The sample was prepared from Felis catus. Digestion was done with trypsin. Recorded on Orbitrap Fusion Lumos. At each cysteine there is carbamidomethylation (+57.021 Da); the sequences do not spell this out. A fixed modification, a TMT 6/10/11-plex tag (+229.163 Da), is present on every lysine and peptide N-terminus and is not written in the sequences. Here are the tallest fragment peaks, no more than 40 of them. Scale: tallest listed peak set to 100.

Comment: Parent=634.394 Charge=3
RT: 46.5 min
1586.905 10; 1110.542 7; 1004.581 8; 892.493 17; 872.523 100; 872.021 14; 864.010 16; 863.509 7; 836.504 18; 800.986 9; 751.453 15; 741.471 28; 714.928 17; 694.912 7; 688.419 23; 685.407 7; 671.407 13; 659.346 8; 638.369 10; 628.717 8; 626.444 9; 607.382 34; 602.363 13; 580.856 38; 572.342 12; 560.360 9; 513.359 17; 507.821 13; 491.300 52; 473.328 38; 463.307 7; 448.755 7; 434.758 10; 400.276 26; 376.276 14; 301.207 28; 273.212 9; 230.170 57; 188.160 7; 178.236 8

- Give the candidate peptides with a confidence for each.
  AVLIDKDQSPK 99%

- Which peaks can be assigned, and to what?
  230.170 (tag ion), 580.856 (y6++), 473.328 (y2+), 607.382 (b7++), 301.207 (b1+), 741.471 (b5+), 400.276 (b2+), 688.419 (y4+), 714.928 (b9++), 513.359 (b3+), 751.453 (y9++), 376.276 (y1+), 671.407 (b8++), 572.342 (y6-NH3++), 638.369 (y7++), 626.444 (b4+), 800.986 (y10++), 273.212 (a1+), 560.360 (y3+), 628.717 (precursor-NH3+++), 694.912 (y8++)

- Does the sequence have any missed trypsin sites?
  Missed cleavage count: 1; located after K6.

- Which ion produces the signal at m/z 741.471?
  The annotation at m/z 741.471 is b5+, which stands for the first 5 residues (AVLID), charge 1+.